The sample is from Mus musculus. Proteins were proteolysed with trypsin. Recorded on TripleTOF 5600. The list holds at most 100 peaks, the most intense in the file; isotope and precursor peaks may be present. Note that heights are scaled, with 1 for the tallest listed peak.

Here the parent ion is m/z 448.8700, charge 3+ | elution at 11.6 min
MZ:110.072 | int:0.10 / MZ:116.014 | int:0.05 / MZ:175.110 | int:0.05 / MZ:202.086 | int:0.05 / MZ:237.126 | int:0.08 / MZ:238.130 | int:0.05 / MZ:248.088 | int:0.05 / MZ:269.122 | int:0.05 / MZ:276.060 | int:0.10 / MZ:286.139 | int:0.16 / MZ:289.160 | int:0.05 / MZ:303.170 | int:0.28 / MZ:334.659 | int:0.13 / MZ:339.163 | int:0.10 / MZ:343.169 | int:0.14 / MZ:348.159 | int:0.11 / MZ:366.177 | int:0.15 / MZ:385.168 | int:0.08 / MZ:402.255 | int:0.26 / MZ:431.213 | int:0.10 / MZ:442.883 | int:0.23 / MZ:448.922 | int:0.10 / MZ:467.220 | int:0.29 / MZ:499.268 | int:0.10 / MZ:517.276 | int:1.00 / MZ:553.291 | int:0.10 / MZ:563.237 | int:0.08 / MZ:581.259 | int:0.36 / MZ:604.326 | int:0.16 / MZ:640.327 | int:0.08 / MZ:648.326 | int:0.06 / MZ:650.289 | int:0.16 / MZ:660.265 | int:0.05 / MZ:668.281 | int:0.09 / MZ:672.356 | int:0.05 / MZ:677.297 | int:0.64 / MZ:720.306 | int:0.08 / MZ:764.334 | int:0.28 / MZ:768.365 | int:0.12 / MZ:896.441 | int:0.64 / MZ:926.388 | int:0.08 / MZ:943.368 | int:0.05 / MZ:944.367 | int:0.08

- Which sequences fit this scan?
  1. HVETNSC(+57.02)DVQR | near certain, 99%

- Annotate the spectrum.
  imm. H 110.072
b6^2 334.659
b3-H2O 348.159
b3 366.177
b4 467.220
y4-H2O 499.268
y4 517.276
b5 581.259
b6-H2O 650.289
y5-NH3 660.265
y5 677.297
y6 764.334
b8 943.368

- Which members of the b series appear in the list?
  b3, b4, b5, b6 and b8.

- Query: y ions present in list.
  y4, y5 and y6.